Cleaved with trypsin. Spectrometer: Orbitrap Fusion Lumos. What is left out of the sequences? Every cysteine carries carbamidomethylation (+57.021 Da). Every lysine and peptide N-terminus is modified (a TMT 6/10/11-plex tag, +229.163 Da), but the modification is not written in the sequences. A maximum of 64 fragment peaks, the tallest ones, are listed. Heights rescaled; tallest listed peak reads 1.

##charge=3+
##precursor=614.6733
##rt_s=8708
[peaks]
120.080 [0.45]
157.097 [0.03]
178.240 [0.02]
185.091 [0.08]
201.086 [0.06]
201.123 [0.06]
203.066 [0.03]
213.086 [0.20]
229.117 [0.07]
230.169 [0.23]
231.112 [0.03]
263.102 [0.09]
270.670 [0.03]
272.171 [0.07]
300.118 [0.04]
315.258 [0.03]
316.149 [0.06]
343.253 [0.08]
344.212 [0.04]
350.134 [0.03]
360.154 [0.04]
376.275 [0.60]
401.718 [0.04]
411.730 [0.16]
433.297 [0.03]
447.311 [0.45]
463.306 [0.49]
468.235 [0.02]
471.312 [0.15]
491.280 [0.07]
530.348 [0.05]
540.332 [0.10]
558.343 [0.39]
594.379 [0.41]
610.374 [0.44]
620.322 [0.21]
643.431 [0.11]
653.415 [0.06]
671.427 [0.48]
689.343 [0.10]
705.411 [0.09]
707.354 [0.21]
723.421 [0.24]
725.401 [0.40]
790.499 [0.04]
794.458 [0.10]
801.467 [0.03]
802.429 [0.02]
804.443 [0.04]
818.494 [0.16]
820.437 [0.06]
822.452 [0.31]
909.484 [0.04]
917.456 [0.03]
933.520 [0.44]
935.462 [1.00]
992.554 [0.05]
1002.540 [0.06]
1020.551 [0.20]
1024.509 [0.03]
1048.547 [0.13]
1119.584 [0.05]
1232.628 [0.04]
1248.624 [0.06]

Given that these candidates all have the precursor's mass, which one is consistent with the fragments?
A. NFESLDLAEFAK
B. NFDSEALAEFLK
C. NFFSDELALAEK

Candidate A. Compare the matched b and y ions: 14 for A, 3 for B and 3 for C.

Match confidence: very high
Fragment matches: 120.080 immonium F, 201.086 internal AE, 201.123 internal SL, 229.117 internal LD, 230.169 intact tag, 316.149 internal SLD, 344.212 b1, 376.275 y1, 447.311 y2, 491.280 b2, 594.379 y3, 620.322 b3, 689.343 b4-H2O, 705.411 y4-H2O, 707.354 b4, 723.421 y4, 794.458 y5, 802.429 b5-H2O, 820.437 b5, 917.456 b6-H2O, 935.462 b6, 1020.551 a7, 1048.547 b7, 1119.584 b8, 1248.624 b9